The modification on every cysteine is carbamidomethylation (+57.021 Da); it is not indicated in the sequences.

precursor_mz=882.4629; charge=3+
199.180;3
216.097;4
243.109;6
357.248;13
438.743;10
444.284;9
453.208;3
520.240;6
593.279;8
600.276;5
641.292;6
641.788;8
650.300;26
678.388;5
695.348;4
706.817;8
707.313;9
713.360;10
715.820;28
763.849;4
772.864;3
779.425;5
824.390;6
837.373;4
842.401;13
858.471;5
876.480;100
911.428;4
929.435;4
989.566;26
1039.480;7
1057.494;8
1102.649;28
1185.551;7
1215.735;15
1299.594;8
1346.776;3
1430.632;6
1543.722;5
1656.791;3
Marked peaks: {"357.25": "y3 +PLK", "444.28": "y4 +S", "779.43": "y7 +TSF", "876.48": "y8 +P", "438.74": "y8++", "989.57": "y9 +I", "1102.65": "y10 +L", "1215.74": "y11 +L", "1346.78": "y12 +M", "453.21": "b4", "600.28": "b5 +F", "713.36": "b6 +L", "842.40": "b7 +E", "929.44": "b8 +S", "1057.49": "b9 +Q", "1185.55": "b10 +Q", "593.28": "b10++", "1299.59": "b11 +N", "650.30": "b11++", "1430.63": "b12 +M", "715.82": "b12++", "1543.72": "b13 +L", "1656.79": "b14 +L", "858.47": "y8-H2O", "695.35": "b6-H2O", "824.39": "b7-H2O", "911.43": "b8-H2O", "1039.48": "b9-H2O", "520.24": "b9-H2O++", "641.29": "b11-H2O++", "641.79": "b11-NH3++", "706.82": "b12-H2O++", "707.31": "b12-NH3++", "763.85": "b13-NH3++", "216.10": "SQ internal", "243.11": "QN internal"}
Candidates, best first:
1. ESVHFLESQQNMLLIPTSFSPLK	99%
Molecular formula: C120H189N29O36S | Precursor error: +3.7 ppm | Matched intensity: 96% | Backbone bonds with an ion: 15 of 22 | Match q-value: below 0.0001 | Neutral mass: 2644.367 Da

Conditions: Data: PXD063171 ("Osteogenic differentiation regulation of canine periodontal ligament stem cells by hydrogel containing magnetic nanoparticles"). The sample material stems from Canis lupus lupus. Experimental condition: material: periodontal ligament stem cells. Proteolytic enzyme: trypsin. Note that the instrument was Q Exactive.